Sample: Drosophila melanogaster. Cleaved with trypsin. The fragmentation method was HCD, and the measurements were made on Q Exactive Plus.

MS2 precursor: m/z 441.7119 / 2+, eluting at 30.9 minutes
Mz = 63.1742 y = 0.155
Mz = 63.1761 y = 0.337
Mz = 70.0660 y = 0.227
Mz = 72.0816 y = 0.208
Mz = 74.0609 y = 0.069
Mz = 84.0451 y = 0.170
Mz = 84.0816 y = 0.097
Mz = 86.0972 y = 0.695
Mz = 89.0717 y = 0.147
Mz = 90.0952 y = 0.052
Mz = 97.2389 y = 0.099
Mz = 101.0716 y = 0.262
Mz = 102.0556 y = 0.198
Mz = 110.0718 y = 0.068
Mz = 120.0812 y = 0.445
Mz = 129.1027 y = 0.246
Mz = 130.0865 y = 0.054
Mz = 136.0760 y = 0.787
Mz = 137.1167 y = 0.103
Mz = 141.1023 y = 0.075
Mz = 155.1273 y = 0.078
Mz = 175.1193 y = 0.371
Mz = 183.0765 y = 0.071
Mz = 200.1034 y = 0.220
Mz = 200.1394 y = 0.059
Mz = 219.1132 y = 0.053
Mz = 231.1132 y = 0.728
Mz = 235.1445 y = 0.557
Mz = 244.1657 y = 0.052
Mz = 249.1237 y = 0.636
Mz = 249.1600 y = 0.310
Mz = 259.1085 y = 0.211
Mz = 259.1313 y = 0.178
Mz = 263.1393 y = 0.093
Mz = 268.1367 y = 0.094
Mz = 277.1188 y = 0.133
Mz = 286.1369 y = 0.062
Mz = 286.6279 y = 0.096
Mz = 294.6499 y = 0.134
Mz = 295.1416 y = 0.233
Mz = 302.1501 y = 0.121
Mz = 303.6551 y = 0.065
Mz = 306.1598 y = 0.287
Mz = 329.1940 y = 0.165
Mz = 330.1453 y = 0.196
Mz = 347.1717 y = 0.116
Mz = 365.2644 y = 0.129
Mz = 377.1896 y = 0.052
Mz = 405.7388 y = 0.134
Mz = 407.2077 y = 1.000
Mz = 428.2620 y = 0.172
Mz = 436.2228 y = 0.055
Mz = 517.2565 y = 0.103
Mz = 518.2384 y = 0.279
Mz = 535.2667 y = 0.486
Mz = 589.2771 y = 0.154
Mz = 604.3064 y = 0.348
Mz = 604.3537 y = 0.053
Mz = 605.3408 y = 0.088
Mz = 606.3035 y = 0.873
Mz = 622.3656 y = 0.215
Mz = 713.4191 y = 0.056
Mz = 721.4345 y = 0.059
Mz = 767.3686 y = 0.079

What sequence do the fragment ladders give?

At charge 2+, a precursor m/z of 441.7119 gives a neutral mass of 881.409 Da.

y ions read from the C-terminal end; the starting point is water plus a proton (19.018):
y1 175.1193: +156.1015 = R
y2 306.1598: +131.0405 = M
y3 407.2077: +101.0479 = T
y4 535.2667: +128.0590 = Q
y5 606.3035: +71.0368 = A
What remains between the final y ion and the whole peptide (MH+)? 276.11 = a gap (could be E + F, in either order)

Reading, N- to C-terminus: <gap 276.11>AQTMR (unresolved stretches are given as masses).

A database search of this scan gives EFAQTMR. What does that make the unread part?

Gap 276.11 -> EF (276.111)
Whole peptide: calculated 881.407 Da, measured 881.409.

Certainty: 99%
Peak assignments: 407.2077 -> y3 | 606.3035 -> y5 | 249.1237 -> a2 | 535.2667 -> y4 | 120.0812 -> F immonium | 175.1193 -> y1 | 306.1598 -> y2 | 518.2384 -> y4-NH3 | 101.0716 -> Q immonium | 295.1416 -> y5-NH3(2+) | 200.1034 -> internal AQ | 259.1085 -> b2-H2O | 102.0556 -> a1 | 330.1453 -> b3-H2O | 259.1313 -> y4-H2O(2+) | 84.0451 -> E-H2O immonium | 589.2771 -> y5-NH3 | 294.6499 -> y5-H2O(2+) | 277.1188 -> b2 | 347.1717 -> internal FAQ | 517.2565 -> y4-H2O | 268.1367 -> y4(2+) | 74.0609 -> T immonium | 303.6551 -> y5(2+) | 219.1132 -> internal FA | 377.1896 -> y6(2+)